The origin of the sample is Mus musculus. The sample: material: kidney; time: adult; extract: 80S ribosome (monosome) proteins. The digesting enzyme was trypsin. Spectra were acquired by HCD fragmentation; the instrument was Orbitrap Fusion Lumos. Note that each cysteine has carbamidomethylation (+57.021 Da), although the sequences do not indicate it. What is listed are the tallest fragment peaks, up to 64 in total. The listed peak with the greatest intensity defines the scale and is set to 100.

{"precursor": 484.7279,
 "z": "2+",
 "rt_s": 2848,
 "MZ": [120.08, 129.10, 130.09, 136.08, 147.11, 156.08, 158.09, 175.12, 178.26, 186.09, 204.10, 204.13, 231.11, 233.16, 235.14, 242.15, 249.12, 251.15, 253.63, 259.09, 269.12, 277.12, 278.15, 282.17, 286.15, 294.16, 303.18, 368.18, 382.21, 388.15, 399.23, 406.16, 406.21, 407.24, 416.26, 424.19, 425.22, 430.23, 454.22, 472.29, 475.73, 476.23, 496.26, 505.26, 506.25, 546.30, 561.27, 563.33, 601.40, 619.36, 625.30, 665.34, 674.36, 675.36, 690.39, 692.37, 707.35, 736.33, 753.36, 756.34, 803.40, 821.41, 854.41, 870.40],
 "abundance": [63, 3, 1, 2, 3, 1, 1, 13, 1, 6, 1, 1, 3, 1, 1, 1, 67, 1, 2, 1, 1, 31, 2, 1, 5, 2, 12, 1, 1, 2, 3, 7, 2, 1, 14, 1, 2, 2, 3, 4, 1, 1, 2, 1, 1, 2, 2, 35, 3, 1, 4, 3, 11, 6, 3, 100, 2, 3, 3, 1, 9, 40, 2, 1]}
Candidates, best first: {"M(ox)EEFLQR": "99%"}
Mods: oxidation on M1 | Molecular formula: C41H65N11O14S | Monoisotopic mass: 967.4433 Da | Error: -2.1 ppm | Bonds covered: 6 of 6 | Taxon: Mus musculus
What each peak is: 175.12 y1+ | 303.18 y2+ | 416.26 y3+ | 563.33 y4+ | 282.17 y4++ | 692.37 y5+ | 821.41 y6+ | 158.09 y1-NH3+ | 286.15 y2-NH3+ | 399.23 y3-NH3+ | 546.30 y4-NH3+ | 674.36 y5-H2O+ | 803.40 y6-H2O+ | 475.73 precursor-H2O++ | 242.15 internal-LQ | 249.12 internal-EF-CO | 259.09 internal-EE | 277.12 internal-EF | 388.15 internal-EEF-H2O | 406.16 internal-EEF | 120.08 imm(F) | 476.23 precursor-H2O++ isotope